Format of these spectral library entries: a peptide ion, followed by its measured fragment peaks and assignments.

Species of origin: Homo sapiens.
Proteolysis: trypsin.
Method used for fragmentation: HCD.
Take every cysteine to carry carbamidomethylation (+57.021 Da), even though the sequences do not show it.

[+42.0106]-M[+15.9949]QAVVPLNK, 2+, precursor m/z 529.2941
(129.10,6) y1-H2O+
(130.09,1) y1-NH3+
(147.11,4) y1+
(148.04,3)
(155.08,2)
(162.06,7) a1+
(172.11,4) QA-CO internal
(182.09,3)
(183.15,5) PL-CO internal
(190.05,68) b1+
(200.10,9) QA internal
(207.08,2)
(209.09,2)
(211.15,4) PL internal
(226.12,5)
(243.15,3) y2-H2O+
(244.13,4) y2-NH3+
(254.12,3) b2-CH4SO+
(254.15,1)
(261.16,22) y2+
(271.18,1)
(281.16,1)
(282.15,4)
(290.12,2) a2+
(299.17,9) QAV internal
(318.11,27) b2+
(325.15,3) b3-CH4SO+
(325.19,10) PLN internal
(326.17,2)
(343.20,4)
(353.22,3)
(374.24,4) y3+
(380.23,4)
(381.22,2)
(389.15,32) b3+
(398.24,2) QAVV internal
(406.71,1)
(424.22,1) b4-CH4SO+
(425.76,23)
(436.26,1)
(453.29,5) y4-H2O+
(454.27,8) y4-NH3+
(460.23,1) a4+
(471.30,100) y4+
(488.22,8) b4+
(488.78,4)
(497.29,4) prec-CH4SO++
(506.26,2)
(523.29,3) b5-CH4SO+
(552.36,1)
(570.36,22) y5+
(669.44,15) y6+
(740.47,12) y7+
(850.52,1)
(851.51,9) y8-NH3+
(868.37,1)
(868.53,10) y8+
(869.54,5)
Probability correct: 99%

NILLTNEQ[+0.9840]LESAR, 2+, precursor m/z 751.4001
(110.07,3)
(120.08,7)
(129.10,4)
(141.10,3)
(155.12,8)
(158.09,4) y1-NH3+
(159.08,4) SA internal
(175.12,30) y1+
(183.11,11)
(187.14,3)
(199.18,9) IL-CO internal
(200.14,100) a2+
(216.10,6) TN internal
(217.08,3) ES internal
(219.11,3)
(219.15,3)
(227.18,6) IL internal
(228.10,3)
(228.13,66) b2+
(244.17,3)
(245.08,6)
(245.13,3)
(247.15,3)
(256.09,6)
(257.16,5)
(261.16,7)
(288.14,5)
(295.19,4)
(313.22,3) a3+
(332.20,14)
(333.19,13) y3+
(341.22,34) b3+
(360.10,12)
(366.18,3)
(404.23,5)
(406.14,4)
(451.27,5)
(462.23,7) y4+
(465.25,3)
(475.27,3)
(479.27,6)
(538.30,4)
(539.31,9)
(575.32,13) y5+
(628.31,5)
(686.34,4) y6-H2O+
(687.36,4)
(704.36,19) y6+
(735.42,5)
(833.40,7) y7+
(846.43,4)
(917.47,14)
(930.42,4) y8-NH3+
(947.44,18) y8+
(1004.46,3)
(1030.55,12)
(1031.47,4) y9-NH3+
(1048.49,63) y9+
(1122.51,3)
(1143.57,4) y10-H2O+
(1144.56,4) y10-NH3+
(1161.58,45) y10+
(1257.63,3) y11-NH3+
(1274.66,39) y11+
Probability correct: 99%